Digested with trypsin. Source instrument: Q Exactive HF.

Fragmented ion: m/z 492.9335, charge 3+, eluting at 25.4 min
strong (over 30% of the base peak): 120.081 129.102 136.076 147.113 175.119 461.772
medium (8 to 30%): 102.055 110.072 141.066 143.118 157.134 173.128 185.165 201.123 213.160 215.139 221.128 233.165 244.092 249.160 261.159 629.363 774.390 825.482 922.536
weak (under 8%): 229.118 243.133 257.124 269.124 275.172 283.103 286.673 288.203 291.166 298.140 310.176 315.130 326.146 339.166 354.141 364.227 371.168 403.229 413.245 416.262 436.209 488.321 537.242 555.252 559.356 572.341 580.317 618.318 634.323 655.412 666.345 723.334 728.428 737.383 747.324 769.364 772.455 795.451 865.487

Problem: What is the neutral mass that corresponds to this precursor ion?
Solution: The calculation (m/z − 1.00728) × 3 returns 1475.779 Da.

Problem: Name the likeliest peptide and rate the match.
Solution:
1. GGAANPSPPVGPALGSK: firm

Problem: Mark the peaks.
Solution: 147.113 y1 +K; 291.166 y3 +GS; 572.341 y6 +PAL; 286.673 y6^2; 629.363 y7 +G; 728.428 y8 +V; 825.482 y9 +P; 413.245 y9^2; 922.536 y10 +P; 461.772 y10^2; 257.124 b4; 371.168 b5 +N; 555.252 b7 +PS; 129.102 y1-H2O; 354.141 b5-NH3; 537.242 b7-H2O

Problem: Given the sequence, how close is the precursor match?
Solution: Calculated m/z: 492.9317; error: +3.7 ppm.

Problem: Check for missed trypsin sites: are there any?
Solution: No site was missed.

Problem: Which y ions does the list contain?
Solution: y1, y3, y6, y7, y8, y9 and y10.

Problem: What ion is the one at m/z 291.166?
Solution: The ion at m/z 291.166 is y3, corresponding to the last 3 residues (GSK), charge 1+.